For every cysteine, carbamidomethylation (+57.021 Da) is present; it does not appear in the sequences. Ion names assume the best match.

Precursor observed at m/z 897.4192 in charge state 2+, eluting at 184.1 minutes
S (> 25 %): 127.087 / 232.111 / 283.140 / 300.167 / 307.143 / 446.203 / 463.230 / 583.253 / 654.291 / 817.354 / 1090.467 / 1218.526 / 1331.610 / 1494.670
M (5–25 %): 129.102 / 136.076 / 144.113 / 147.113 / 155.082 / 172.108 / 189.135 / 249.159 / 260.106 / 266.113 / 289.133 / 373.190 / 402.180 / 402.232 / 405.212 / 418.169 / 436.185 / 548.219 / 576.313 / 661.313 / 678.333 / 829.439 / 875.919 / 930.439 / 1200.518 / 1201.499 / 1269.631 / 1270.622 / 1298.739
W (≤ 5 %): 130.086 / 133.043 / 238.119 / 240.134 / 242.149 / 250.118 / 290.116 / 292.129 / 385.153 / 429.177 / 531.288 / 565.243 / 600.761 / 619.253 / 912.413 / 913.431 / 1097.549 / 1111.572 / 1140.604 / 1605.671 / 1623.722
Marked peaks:
y1: 147.11
y2: 307.14
y3: 436.19
y4: 583.25
y5: 654.29
y6: 817.35
y7: 930.44
y8: 1090.47
y9: 1218.53
y10: 1331.61
y11: 1494.67
b1: 172.11
b2: 300.17
b3: 463.23
b4: 576.31
y1-H2O: 129.10
y1-NH3: 130.09
y2-H2O: 289.13
y2-NH3: 290.12
y4-H2O: 565.24
y9-H2O: 1200.52
y9-NH3: 1201.50
y9-H2O^2: 600.76
b2-NH3: 283.14
b3-NH3: 446.20
a1: 144.11
int(IQ): 242.15
int(QY): 292.13
int(IQC): 402.18
int(QYI): 405.21
imm(C(cam)): 133.04
imm(Y): 136.08
Candidates:
#1 [Carbamyl]-KQYIQCLYAFECK [very strong, 99%]
Formula: C80H120N20O23S2 | Theoretical neutral mass: 1792.8277 Da | Bonds covered: 12 of 12 | Protein: AT-rich interactive domain-containing protein 1A (ARID1A, O14497) | Position in protein: 1094-1106 | Taxon: Homo sapiens

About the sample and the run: Sample: Homo sapiens. Conditions of this sample: strain: LoVo. Proteolytic enzyme: trypsin. Precursor fragmentation: HCD.